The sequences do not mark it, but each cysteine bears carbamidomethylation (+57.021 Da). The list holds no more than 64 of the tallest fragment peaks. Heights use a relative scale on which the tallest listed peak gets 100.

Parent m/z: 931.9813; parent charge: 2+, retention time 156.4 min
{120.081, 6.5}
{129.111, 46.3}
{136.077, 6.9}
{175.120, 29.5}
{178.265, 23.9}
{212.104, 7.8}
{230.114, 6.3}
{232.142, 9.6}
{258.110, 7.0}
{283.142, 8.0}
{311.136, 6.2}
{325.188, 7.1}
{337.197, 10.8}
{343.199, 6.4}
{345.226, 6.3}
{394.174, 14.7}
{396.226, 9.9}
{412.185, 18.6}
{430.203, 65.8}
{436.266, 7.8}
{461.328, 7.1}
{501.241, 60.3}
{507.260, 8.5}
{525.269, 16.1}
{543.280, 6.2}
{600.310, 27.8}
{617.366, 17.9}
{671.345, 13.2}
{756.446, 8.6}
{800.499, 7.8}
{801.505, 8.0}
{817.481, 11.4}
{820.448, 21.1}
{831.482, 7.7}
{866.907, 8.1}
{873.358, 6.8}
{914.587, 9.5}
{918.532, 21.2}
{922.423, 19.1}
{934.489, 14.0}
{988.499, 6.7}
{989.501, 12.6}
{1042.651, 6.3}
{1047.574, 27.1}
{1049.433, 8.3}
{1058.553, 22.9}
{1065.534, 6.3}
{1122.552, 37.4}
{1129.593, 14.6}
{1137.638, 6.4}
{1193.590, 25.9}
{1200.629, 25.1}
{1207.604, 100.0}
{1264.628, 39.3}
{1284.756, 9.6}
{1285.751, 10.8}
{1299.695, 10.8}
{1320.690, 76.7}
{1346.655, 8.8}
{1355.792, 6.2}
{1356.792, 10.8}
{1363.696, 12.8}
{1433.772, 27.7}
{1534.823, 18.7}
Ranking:
#1 EAGATLLCETTVTELVR: 99%
Mods: only the fixed ones
Theoretical neutral mass: 1861.9455 Da
Precursor error: +1.4 ppm
Cleavages seen: 10 of 16
Organism: Rhizobium etli
Observed mass: 1861.948 Da
What each peak is: y10 = 1207.604, y11 = 1320.690, y1 = 175.120, y12 = 1433.772, y9 = 1047.574, y8 = 918.532, y13 = 1534.823, b5-H2O = 412.185, y5 = 617.366, b6-H2O = 525.269, y7 = 817.481, b3 = 258.110, int(GATL) = 343.199, a3 = 230.114, b6 = 543.280, b4-H2O = 311.136

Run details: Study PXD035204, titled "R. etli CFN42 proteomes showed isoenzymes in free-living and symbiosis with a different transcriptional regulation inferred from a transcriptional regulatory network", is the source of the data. Sampled organism(s): Rhizobium etli CFN 42. Sample conditions: strain: CFN42; material: bacteroids from root nodules; setting: symbiosis with Phaseolus vulgaris; time: 18 days post-inoculation. Proteins were subjected to digestion with trypsin. Note that the data were acquired on LTQ with HCD fragmentation.